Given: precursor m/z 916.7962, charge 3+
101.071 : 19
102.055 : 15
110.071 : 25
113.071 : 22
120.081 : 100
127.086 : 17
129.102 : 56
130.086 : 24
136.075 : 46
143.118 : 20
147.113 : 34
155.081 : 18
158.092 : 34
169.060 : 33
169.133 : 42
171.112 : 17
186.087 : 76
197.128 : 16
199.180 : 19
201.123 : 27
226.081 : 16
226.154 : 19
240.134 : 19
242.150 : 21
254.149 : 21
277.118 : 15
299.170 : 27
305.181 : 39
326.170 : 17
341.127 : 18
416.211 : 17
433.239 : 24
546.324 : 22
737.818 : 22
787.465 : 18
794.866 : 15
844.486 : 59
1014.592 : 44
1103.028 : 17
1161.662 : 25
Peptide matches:
#1 NAGPVEFEKEEEDIFGLGQLLQSAK | 90%
Mass error: +0.5 ppm; Bonds covered: 10 of 24; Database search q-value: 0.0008; Source protein: BMA-SKP-1 (bma-skp-1, A0A0J9XL04); Neutral mass: 2747.367 Da
Labelled peaks: 147.113: y1+; 305.181: y3+; 433.239: y4+; 546.324: y5+; 787.465: y7+; 844.486: y8+; 1014.592: y10+; 1161.662: y11+; 186.087: b2+; 737.818: b13++; 129.102: y1-H2O+; 130.086: y1-NH3+; 201.123: y2-NH3+; 416.211: y4-NH3+; 169.060: b2-NH3+; 226.081: b3-NH3+; 158.092: a2+; 127.086: int GP-CO; 143.118: int GL-CO; 155.081: int GP; 169.133: int PV-CO; 171.112: int GL; 197.128: int PV; 242.150: int QL; 254.149: int GPV; 277.118: int EF; 299.170: int LGQ; 326.170: int PVE; 101.071: imm. Q; 102.055: imm. E; 120.081: imm. F

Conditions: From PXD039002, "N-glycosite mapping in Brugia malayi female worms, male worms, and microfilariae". The analysed material came from Brugia malayi. Conditions of this sample: material: microfilariae; time: microfilariae; treatment: PNGase F deglycosylation in 18O water; extract: total tryptic peptides (no enrichment). Proteins were proteolysed with trypsin. The fragmentation method was HCD, and the measurements were made on Q Exactive.